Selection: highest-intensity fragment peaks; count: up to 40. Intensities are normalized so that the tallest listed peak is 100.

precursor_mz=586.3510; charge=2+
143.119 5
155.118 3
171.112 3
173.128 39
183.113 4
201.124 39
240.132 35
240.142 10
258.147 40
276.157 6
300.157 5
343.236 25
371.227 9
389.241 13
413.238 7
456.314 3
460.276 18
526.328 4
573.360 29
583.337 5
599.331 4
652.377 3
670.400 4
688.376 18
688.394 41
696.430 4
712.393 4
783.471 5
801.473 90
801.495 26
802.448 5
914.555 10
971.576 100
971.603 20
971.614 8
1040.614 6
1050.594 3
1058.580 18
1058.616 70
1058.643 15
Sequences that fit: {"LSGLLDLALEK": "99%"}
Modified residues: none | Theoretical neutral mass: 1170.6860 Da | Backbone bonds with an ion: 9 of 10 | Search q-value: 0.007 | Observed mass: 1170.687 Da | Order taken from the database: E10-K11
Fragment ions: 276.157 = y2+; 389.241 = y3+; 460.276 = y4+; 573.360 = y5+; 688.394 = y6+; 801.473 = y7+; 914.555 = y8+; 971.576 = y9+; 1058.616 = y10+; 201.124 = b2+; 258.147 = b3+; 371.227 = b4+; 599.331 = b6+; 783.471 = b8+; 1040.614 = y10-H2O+; 183.113 = b2-H2O+; 240.132 = b3-H2O+; 173.128 = a2+; 343.236 = a4+; 143.119 = internal-GL-CO; 171.112 = internal-GL; 300.157 = internal-DLA; 413.238 = internal-LDLA

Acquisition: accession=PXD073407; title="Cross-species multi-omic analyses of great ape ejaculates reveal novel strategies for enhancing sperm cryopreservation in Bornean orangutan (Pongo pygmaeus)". Species listed for the study: Pan troglodytes and Pongo pygmaeus. Sample details: material: seminal plasma. For digestion, trypsin was used. Measurements were performed with Orbitrap Fusion as the instrument.